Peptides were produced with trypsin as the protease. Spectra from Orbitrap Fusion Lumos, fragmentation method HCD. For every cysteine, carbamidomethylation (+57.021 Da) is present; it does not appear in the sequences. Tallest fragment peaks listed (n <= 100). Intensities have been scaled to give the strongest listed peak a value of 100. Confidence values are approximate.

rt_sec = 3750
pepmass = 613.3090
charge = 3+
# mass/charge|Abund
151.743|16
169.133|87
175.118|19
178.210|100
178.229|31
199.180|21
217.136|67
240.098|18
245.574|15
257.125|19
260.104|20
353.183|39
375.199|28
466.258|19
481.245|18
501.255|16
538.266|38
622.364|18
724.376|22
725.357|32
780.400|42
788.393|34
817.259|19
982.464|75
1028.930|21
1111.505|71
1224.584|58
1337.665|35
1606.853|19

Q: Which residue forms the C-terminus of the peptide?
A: Residue: arginine (R).

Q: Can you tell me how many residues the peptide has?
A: 14 amino acid residues.

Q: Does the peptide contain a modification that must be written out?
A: Yes, modified as follows: a diglycine remnant of ubiquitin on K10.

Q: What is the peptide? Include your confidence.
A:
- LMQQLLESDK(+114.04)YAER | 99%

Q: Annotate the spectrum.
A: y7 = 982.464 | y8 = 1111.505 | a2 = 217.136 | y9 = 1224.584 | y5 = 780.400 | y4 = 538.266 | y10 = 1337.665 | y12-H2O++ = 788.393 | y3 = 375.199 | y11-H2O++ = 724.376 | MQ internal = 260.104 | QQ internal = 257.125 | y1 = 175.118 | b4 = 501.255